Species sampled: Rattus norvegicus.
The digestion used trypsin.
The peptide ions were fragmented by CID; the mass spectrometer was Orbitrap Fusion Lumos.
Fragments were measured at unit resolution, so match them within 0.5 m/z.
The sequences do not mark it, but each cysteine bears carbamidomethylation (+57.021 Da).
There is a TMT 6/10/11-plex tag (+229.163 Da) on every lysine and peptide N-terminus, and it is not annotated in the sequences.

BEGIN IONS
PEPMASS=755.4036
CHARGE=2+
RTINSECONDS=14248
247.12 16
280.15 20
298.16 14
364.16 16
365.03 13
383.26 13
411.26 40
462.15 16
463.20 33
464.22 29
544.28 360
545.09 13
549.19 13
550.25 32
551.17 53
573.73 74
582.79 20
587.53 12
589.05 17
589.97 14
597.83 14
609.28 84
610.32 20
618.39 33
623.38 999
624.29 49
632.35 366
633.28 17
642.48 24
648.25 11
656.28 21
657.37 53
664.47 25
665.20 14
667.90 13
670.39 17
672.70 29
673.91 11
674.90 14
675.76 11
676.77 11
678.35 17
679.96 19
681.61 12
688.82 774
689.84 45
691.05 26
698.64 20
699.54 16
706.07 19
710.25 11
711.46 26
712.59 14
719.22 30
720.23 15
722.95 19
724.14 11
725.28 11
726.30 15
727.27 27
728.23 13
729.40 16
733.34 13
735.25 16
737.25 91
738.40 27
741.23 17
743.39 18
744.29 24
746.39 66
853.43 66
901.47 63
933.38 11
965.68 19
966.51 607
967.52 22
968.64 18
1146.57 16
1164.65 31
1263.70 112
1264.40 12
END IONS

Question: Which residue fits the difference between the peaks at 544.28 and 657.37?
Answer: The gap comes to 113.09. The residue that fits is leucine or isoleucine (L/I), residue mass 113.08.

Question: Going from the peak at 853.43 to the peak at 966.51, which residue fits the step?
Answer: The gap is 113.08, which matches leucine or isoleucine (L/I), residue mass 113.08.

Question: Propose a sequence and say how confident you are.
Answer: {"ESYPFLPTVID": "99%"}

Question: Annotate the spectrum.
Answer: 544.28 -> y5, 545.09 -> y5 M+1, 609.28 -> b3, 610.32 -> b3 M+1, 657.37 -> y6, 746.39 -> p-H2O++, 853.43 -> b5, 901.47 -> y8, 966.51 -> b6, 967.52 -> b6 M+1, 1164.65 -> b8, 1263.70 -> b9

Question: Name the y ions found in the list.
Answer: y5, y6 and y8.

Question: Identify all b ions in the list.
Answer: b3, b5, b6, b8 and b9.

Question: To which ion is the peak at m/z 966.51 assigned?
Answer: m/z 966.51 is assigned as b6, that is, the first 6 residues (ESYPFL), charge 1+.